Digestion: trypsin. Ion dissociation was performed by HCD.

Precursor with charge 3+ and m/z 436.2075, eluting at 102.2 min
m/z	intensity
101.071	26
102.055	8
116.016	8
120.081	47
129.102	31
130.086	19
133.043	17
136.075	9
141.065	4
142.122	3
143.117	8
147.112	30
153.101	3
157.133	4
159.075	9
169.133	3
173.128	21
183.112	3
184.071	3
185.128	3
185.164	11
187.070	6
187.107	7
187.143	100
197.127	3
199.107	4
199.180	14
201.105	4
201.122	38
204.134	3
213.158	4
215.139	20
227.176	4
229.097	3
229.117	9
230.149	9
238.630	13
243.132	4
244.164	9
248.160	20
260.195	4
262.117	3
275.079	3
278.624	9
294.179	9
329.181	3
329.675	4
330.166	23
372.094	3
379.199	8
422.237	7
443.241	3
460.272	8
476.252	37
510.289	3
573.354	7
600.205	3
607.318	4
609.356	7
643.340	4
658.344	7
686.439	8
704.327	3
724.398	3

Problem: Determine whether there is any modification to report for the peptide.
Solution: Yes. Modification(s): carbamidomethylation on C5.

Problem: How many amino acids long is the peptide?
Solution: Residue count: 11.

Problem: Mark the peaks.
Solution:
* 147.112 = y1 +K
* 248.160 = y2 +T
* 379.199 = y3 +M
* 476.252 = y4 +P
* 238.630 = y4²⁺
* 215.139 = b2 +TI
* 330.166 = b3 +D
* 129.102 = y1-H2O
* 130.086 = y1-NH3
* 230.149 = y2-H2O
* 197.127 = b2-H2O
* 187.143 = a2
* 133.043 = imm. C(cam)

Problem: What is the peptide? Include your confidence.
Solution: TIDLC(cam)NNPMTK (0.99)

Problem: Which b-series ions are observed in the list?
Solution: b2 and b3.